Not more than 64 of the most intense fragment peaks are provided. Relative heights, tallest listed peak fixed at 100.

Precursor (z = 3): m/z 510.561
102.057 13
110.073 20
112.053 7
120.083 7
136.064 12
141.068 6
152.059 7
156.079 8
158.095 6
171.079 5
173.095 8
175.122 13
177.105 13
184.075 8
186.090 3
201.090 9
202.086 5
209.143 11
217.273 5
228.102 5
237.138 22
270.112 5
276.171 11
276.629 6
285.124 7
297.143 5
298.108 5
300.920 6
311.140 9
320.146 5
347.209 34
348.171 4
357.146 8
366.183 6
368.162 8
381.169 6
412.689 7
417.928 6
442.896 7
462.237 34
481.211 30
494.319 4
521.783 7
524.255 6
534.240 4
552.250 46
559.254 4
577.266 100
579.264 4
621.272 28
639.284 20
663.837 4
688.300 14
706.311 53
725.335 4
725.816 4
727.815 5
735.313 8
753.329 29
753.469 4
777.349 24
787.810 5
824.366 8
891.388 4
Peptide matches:
#1 HVEDASNAEDDATR | 0.99
Modified residues: none; Formula: C59H92N20O28; Monoisotopic mass: 1528.6390 Da; Matched intensity: 79%; From protein: tRNA(Ile)-lysidine synthase (tilS, A0A1D2LGT6); Protein's organism: Brochothrix thermosphacta; Order not fixed by the main ion series: H1-V2
Interpreted peaks:
577.266  y5+
706.311  y6+
552.250  b5+
347.209  y3+
462.237  y4+
481.211  b4+
753.329  b7+
621.272  b6-H2O+
777.349  y7+
237.138  b2+
639.284  b6+
110.073  Imm-H
688.300  y6-H2O+
102.057  Imm-E
175.122  y1+
276.171  y2+
209.143  a2+
311.140  b6-H2O++
201.090  AE internal
735.313  b7-H2O+
824.366  b8+
368.162  b7-H2O++
184.075  SN-H2O internal
173.095  AT internal
412.689  b8++
158.095  y1-NH3+
524.255  a5+
276.629  b5++
366.183  b3+
320.146  b6++
202.086  SN internal
559.254  y5-H2O+
534.240  b5-H2O+
891.388  y8+
725.335  a7+
348.171  b3-H2O+
186.090  NA internal

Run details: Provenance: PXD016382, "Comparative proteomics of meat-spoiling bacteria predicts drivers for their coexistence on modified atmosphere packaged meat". Recorded for this sample: material: bacterial cells; medium: meat simulation medium; time: exponential growth phase. Protease used: trypsin. Instrument and fragmentation method: Q Exactive HF-X, HCD.